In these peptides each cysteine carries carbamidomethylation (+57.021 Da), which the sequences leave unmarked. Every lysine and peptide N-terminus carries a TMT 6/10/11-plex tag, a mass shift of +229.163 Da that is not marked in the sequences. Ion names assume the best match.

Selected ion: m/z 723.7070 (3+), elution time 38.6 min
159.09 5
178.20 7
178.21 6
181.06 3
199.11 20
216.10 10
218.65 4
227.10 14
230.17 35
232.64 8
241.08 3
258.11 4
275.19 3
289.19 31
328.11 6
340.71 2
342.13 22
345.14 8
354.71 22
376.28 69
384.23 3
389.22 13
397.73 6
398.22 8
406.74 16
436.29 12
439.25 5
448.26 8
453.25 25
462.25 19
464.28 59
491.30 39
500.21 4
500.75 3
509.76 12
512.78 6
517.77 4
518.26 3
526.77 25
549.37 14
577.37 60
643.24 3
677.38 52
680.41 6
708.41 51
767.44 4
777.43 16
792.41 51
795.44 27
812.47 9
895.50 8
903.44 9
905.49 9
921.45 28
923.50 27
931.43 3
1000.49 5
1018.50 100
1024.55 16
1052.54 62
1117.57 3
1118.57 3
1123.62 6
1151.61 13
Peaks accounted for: {"y1": 376.28, "y2": 491.30, "y3": 677.38, "y4": 792.41, "y5": 921.45, "y6": 1018.50, "y6++": 509.76, "y7": 1117.57, "b2": 464.28, "b2++": 232.64, "b3": 577.37, "b3++": 289.19, "b4": 708.41, "b4++": 354.71, "b5": 795.44, "b5++": 398.22, "b6": 923.50, "b6++": 462.25, "b7": 1052.54, "b7++": 526.77, "b8": 1151.61, "y5-H2O": 903.44, "y6-H2O": 1000.49, "y6-H2O++": 500.75, "b5-H2O": 777.43, "b5-H2O++": 389.22, "b6-H2O": 905.49, "b6-H2O++": 453.25, "b7-H2O++": 517.77, "b7-NH3++": 518.26, "a2": 436.29, "a3": 549.37, "a4": 680.41, "a5": 767.44, "a6": 895.50, "a7": 1024.55, "a8": 1123.62, "int(PE-CO)": 199.11, "int(SQ)": 216.10, "int(PE)": 227.10, "int(QE)": 258.11, "int(PED)": 342.13, "int(SQE)": 345.14, "int(PEDWD)": 643.24, "Imm-W": 159.09, "tag ion": 230.17, "y7 isotope": 1118.57}
Rank 1: PHLMSQEVPEDWDK, 99%
PTMs: only the fixed ones; Elemental formula: C91[13C]8H151N21[15N]2O29S; Error: +0.6 ppm; Share of listed intensity explained: 92%; Bonds covered: 12 of 13; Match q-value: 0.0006; Species: Mus musculus; Precursor neutral mass: 2168.099 Da; Order not fixed by the main ion series: P1-H2

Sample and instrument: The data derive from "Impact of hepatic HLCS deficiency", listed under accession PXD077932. The biological source of the sample is Mus musculus. Conditions of this sample: run type: fraction series; material: liver; genotype: Hlcs floxed; time: 24 h fasted; tmt mix: eGFP-injected control and iCre-injected Hlcs liver knockout; fraction: 1. Protease: trypsin. Acquisition: HCD on Orbitrap Fusion Lumos.